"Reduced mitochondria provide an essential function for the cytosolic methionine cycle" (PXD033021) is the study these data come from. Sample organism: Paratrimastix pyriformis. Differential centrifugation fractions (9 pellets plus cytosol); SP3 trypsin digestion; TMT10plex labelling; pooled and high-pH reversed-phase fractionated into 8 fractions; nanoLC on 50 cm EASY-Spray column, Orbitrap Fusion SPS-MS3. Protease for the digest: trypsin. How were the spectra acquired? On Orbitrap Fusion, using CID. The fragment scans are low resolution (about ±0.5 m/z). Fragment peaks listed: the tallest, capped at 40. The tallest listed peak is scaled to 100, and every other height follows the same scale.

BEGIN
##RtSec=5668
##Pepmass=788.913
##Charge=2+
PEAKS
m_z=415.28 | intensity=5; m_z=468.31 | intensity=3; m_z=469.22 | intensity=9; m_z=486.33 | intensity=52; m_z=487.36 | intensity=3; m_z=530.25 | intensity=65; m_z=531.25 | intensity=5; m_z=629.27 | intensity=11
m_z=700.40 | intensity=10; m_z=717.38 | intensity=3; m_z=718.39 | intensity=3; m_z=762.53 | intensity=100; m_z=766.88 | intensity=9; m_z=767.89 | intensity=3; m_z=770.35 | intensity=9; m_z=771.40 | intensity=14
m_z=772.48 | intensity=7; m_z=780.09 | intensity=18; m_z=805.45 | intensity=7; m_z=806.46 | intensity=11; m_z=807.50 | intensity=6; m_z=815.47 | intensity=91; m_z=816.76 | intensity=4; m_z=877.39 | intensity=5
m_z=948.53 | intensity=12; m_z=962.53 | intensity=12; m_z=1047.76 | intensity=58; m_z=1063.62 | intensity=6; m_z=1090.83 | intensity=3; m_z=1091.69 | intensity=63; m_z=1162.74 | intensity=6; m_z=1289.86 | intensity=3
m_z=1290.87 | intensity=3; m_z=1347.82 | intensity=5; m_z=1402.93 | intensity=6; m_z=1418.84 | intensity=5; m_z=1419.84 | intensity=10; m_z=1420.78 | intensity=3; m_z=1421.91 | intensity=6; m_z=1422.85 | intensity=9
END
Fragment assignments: y4 = 486.33, y6 +FE = 762.53, y7 +D = 877.39, y8 +A = 948.53, y9 +V = 1047.76, y10 +D = 1162.74, b2 +[TMT6plex]-GQ = 415.28, b3 +D = 530.25, b4 +V = 629.27, b5 +A = 700.40, b6 +D = 815.47, b7 +F = 962.53, b8 +E = 1091.69, b10 +PT = 1289.86, b11 +L = 1402.93, y4-H2O = 468.31, y4-NH3 = 469.22, a8 = 1063.62, precursor-H2O++ = 780.09, y4 iso1 = 487.36, b3 iso1 = 531.25
Suggested sequence: [TMT6plex]-GQDVADFEPTLR
Posterior probability: 99%
PTMs: a TMT 6/10/11-plex tag on the N-terminus | Monoisotopic mass: 1575.8096 Da | Intensity explained: 82% | Bond coverage: 9 of 11 | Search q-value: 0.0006 | From protein: Nucleolar protein 58 (PAPYR_4660, A0ABQ8URK7) | Position in protein: 29-40 | Observed mass: 1575.811 Da | Peptide ends: one end was not made by the enzyme